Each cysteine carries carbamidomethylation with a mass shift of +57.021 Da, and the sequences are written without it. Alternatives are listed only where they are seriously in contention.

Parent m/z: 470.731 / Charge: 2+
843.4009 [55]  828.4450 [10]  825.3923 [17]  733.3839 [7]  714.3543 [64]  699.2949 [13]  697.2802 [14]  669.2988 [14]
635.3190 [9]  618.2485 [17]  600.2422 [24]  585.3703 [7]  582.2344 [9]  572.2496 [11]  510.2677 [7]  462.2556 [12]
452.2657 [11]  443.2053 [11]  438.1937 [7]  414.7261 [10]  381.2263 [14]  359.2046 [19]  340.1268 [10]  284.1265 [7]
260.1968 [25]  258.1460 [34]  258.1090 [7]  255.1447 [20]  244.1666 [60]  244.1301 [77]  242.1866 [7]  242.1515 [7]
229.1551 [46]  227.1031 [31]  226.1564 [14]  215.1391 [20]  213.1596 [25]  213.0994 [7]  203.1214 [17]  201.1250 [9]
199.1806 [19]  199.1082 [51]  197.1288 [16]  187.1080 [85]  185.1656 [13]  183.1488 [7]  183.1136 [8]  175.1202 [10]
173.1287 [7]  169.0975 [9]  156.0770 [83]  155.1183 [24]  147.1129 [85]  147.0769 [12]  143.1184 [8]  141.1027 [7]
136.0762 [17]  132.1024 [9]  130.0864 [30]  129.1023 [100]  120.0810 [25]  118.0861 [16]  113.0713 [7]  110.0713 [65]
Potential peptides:
1) PEGFEHPK 0.99
Modified residues: none; Share of listed intensity explained: 42%; Backbone bonds with an ion: 7 of 7; Taxon: Danio rerio; Specificity: one end was not made by the enzyme; Residues whose order the peaks leave open: none
Peaks accounted for: Imm-H (110.0713) | Imm-F (120.0810) | y1-H2O (129.1023) | y1-NH3 (130.0864) | y1 (147.1129) | a2 (199.1082) | y2-H2O (226.1564) | b2 (227.1031) | y2 (244.1666) | b3 (284.1265) | y3 (381.2263) | y4 (510.2677) | y6 (714.3543) | y7-H2O (825.3923) | y7 (843.4009)

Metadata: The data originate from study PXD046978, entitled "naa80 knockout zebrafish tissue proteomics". Sample origin: Danio rerio. Conditions of this sample: material: gut; genotype: wild type. For digestion, trypsin was used. Spectra were acquired by HCD fragmentation; the instrument was Orbitrap Exploris 480.